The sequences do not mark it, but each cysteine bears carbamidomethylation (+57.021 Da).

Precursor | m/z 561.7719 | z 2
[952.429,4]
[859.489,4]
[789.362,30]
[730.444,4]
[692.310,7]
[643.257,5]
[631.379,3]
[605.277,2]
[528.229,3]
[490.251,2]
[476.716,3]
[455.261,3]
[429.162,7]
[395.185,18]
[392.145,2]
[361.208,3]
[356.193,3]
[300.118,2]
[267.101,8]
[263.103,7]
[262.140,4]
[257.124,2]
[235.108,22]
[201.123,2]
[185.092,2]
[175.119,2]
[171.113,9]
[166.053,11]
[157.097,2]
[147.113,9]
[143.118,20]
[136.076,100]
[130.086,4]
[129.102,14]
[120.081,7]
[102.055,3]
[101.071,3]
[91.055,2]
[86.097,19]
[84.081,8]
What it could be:
  GLYPSDEVDK [99%]
Molecular formula: C49H75N11O19 | Calculated mass: 1121.5241 Da | Explained intensity: 77% | Cleavages seen: 8 of 9 | Species: Acetivibrio thermocellus | Precursor neutral mass: 1121.529 Da | Termini: one end was not made by the enzyme
Ion assignments: 84.081 = imm(K-17) | 86.097 = imm(L/I) | 102.055 = imm(E) | 129.102 = y1-18 | 130.086 = y1-17 | 136.076 = imm(Y) | 143.118 = a2 | 147.113 = y1 | 157.097 = int. PS-28 | 171.113 = b2 | 185.092 = int. PS | 262.140 = y2 | 300.118 = int. PSD | 361.208 = y3 | 395.185 = y7(2+) | 429.162 = int. PSDE | 476.716 = y8(2+) | 490.251 = y4 | 528.229 = int. PSDEV | 605.277 = y5 | 643.257 = int. PSDEVD | 692.310 = y6 | 789.362 = y7 | 952.429 = y8

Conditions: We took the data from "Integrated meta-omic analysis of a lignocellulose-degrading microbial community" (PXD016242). Sample conditions: organism: SEM1b microbial consortium (Ruminiclostridium thermocellum, Coprothermobacter proteolyticus, Methanothermobacter thermautotrophicus and others); material: cells from culture; medium: spruce cellulose medium; time: 38 h. The protein sample was treated with trypsin for digestion. Measured on Q Exactive (HCD).